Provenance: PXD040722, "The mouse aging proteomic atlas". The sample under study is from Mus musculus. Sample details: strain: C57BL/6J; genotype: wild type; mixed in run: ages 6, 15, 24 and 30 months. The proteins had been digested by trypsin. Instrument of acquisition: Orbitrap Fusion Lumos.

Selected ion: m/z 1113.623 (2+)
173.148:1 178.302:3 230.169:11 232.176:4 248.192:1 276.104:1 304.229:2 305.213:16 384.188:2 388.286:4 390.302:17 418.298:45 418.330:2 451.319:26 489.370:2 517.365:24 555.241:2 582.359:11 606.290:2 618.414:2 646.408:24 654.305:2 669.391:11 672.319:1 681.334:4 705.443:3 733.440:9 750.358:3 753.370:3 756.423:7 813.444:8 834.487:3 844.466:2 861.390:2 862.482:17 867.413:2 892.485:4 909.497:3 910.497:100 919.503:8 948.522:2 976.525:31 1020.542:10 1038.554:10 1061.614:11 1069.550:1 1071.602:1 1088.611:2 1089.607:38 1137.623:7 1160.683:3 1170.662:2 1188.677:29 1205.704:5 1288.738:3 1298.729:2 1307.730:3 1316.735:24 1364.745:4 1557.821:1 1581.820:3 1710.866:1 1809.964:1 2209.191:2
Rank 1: (tmtpro)-LVESEGGLVQPGSSMK(tmtpro)
How sure: 0.99
Share of listed intensity explained: 88% | Observed mass: 2225.231 Da | Order taken from the database: none
Peak annotations: 910.497: y6, 418.298: b1, 1089.607: b8, 976.525: b7, 1188.677: b9, 451.319: y1, 1316.735: b10, 517.365: b2, 646.408: b3, 390.302: a1, 862.482: b5, 305.213: cleaved tag, 669.391: y3, 1061.614: a8, 582.359: y2, 1038.554: y7, 1020.542: y7-18, 733.440: b4, 919.503: b6, 813.444: y5, 756.423: y4, 1137.623: y8, 1364.745: y11, 892.485: y6-18, 834.487: a5, 1307.730: y10, 1160.683: a9, 1288.738: a10, 705.443: a4, 489.370: a2, 844.466: b5-18, 1170.662: b9-18, 1298.729: b10-18, 618.414: a3, 1071.602: b8-18